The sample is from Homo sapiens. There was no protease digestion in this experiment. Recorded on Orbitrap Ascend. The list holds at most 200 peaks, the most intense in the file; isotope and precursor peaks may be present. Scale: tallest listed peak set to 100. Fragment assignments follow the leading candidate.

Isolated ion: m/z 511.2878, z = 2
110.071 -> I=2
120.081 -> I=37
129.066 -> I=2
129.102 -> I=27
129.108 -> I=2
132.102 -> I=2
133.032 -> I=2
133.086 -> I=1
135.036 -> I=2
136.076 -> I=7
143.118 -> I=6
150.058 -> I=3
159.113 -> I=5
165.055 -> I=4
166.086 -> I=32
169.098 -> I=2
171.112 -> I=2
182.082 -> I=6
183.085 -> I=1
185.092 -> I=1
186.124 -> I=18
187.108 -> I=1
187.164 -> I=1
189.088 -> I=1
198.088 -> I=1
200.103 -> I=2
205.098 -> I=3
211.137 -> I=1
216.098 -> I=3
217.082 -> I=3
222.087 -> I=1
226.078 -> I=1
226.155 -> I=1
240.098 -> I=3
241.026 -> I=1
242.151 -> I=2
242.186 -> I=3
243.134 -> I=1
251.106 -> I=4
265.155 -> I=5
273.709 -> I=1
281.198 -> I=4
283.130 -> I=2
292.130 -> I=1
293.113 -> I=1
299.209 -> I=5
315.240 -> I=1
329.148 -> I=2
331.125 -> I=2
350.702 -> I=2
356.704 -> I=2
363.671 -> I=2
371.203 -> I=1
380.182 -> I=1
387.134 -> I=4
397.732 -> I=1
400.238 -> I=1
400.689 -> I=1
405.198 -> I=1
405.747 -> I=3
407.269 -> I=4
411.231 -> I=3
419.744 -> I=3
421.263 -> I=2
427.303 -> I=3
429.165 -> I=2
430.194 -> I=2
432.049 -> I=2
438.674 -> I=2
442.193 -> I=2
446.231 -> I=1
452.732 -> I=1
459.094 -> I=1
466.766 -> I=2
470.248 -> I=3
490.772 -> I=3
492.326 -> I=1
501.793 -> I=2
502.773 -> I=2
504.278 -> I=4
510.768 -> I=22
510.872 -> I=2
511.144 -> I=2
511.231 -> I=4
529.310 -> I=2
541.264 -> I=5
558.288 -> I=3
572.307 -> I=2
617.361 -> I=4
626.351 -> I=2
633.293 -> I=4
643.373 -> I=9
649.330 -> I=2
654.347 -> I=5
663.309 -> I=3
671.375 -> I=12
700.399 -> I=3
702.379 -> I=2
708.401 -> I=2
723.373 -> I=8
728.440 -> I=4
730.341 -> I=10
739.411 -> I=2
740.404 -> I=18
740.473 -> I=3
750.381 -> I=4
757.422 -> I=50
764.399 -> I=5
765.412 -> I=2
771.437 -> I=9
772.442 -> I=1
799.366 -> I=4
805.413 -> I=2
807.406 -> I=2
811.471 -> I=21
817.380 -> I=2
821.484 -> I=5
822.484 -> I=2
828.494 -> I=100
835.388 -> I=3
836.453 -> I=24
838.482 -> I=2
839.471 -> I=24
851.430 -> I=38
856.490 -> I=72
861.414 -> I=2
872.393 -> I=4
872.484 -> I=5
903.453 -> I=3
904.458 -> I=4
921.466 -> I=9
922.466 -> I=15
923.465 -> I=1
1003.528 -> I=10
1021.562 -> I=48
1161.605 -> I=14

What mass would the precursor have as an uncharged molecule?
1020.561 Da, obtained as 2 × (m/z − 1.00728).

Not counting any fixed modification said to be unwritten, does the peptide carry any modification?
No.

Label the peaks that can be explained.
y1 +F (166.086), y2 +V (265.155), y6 (723.373), y7 +L (836.453), b2 +GK (186.124), b3 +L (299.209), b4 +K (427.303), b6 +TD (643.373), b7 +N (757.422), b8 +V (856.490), b2-NH3 (169.098), b3-H2O (281.198), b6-NH3 (626.351), b7-H2O (739.411), b8-H2O (838.482), b8-NH3 (839.471), b8-H2O^2 (419.744), a8 (828.494), precursor-NH3^2 (502.773), precursor (1021.562), DNV internal (329.148), TDN internal (331.125), TDNV internal (430.194), imm. F (120.081)

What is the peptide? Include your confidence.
{"GKLKTDNVF": "high, 99%"}
Probable second peptide in the scan: VATTRIETM/2 at m/z 511.27, with y1 (150.058), b2 (171.112), y2 (251.106), b5 (529.310), y5 (649.330), y6 (750.381), b7 (771.437), y7 (851.430), b8 (872.484), y8 (922.466)